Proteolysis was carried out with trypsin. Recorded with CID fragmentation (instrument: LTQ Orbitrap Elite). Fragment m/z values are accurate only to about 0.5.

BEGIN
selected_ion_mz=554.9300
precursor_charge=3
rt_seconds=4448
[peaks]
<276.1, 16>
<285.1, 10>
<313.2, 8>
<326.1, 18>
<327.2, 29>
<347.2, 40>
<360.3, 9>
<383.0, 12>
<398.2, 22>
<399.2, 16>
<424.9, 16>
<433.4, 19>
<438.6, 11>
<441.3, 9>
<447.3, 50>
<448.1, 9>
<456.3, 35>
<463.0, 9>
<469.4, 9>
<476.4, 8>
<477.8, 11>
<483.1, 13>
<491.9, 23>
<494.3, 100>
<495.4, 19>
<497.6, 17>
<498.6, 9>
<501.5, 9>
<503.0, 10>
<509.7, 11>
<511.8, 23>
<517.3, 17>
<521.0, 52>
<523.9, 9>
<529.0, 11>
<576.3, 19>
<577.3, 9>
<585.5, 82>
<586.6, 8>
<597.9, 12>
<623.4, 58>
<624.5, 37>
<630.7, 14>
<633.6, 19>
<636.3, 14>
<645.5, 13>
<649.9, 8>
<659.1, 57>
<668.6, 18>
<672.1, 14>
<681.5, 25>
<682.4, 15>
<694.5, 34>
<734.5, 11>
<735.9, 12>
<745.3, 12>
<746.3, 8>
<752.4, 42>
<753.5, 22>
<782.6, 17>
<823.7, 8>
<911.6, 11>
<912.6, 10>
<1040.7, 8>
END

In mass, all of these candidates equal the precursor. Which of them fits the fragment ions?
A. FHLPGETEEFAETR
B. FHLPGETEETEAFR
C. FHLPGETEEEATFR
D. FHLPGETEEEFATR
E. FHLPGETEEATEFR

It is D, FHLPGETEEEFATR.

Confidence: confident, 99%
Identified fragments: 276.1: y(2), 347.2: y(3), 398.2: b(3), 441.3: y(7)(2+), 447.3: b(8)-H2O(2+), 456.3: b(8)(2+), 476.4: y(4)-H2O, 491.9: y(8)(2+), 494.3: y(4), 521.0: b(9)(2+), 585.5: b(10)(2+), 623.4: y(5), 633.6: y(11)(2+), 659.1: b(11)(2+), 681.5: b(6), 694.5: b(12)(2+), 734.5: y(6)-H2O, 752.4: y(6), 753.5: y(6) 13C, 911.6: b(8)